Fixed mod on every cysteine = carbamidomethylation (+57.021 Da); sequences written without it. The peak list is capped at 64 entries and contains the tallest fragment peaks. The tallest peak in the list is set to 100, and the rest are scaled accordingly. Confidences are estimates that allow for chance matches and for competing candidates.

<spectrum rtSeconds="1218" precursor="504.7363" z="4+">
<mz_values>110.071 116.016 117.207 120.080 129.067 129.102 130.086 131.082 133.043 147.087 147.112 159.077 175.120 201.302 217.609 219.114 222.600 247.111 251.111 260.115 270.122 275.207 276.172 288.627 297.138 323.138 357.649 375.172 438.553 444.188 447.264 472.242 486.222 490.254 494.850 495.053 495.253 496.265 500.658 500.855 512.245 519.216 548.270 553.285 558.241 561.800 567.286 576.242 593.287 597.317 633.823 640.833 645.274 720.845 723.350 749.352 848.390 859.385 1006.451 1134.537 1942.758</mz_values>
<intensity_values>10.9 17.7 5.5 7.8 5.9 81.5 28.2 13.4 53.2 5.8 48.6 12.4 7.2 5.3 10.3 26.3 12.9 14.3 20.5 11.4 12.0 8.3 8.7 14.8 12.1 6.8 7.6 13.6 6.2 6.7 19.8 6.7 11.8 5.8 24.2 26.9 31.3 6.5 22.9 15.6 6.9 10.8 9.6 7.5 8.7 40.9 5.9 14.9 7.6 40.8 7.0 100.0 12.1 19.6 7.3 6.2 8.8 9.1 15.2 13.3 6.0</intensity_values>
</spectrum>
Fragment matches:
120.080: imm(F)
129.102: y1-H2O+
130.086: y1-NH3+
131.082: int SA-CO
133.043: imm(C(cam))
147.112: y1+
159.077: int SA
219.114: a2+
247.111: b2+
275.207: y2+
276.172: int FK
375.172: b3+
444.188: b4-H2O+
447.264: y7++
496.265: y8-NH3++
512.245: b6-CH4SO+
519.216: b5+
553.285: y9-NH3++
558.241: b6-H2O+
561.800: y9++
576.242: b6+
597.317: y10++
640.833: y11++
720.845: y12++
749.352: y13++
Assignment: M[+15.9949]VQSGGCSANDSREVFKK - confident
PTMs: oxidation on M1
Elemental formula: C81H134N26O30S2
Monoisotopic mass: 2014.9201 Da
Precursor mass error: -2.0 ppm
Explained intensity: 59%
Backbone bonds with an ion: 10 of 17
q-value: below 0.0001
Measured neutral mass: 2014.916 Da
Residues whose order the peaks leave open: M1-V2, S4-G5, N10-D11, S12-F16

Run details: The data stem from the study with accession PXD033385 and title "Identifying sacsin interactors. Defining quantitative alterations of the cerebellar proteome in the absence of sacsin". Species in the dataset: Homo sapiens and Mus musculus. The sample: strain: C57BL/6; material: cerebellum; genotype: Sacs knockout; extract: whole tissue lysate (8 M urea); method: Orbitrap Exploris 480. Cleaved with trypsin. The fragmentation method was HCD.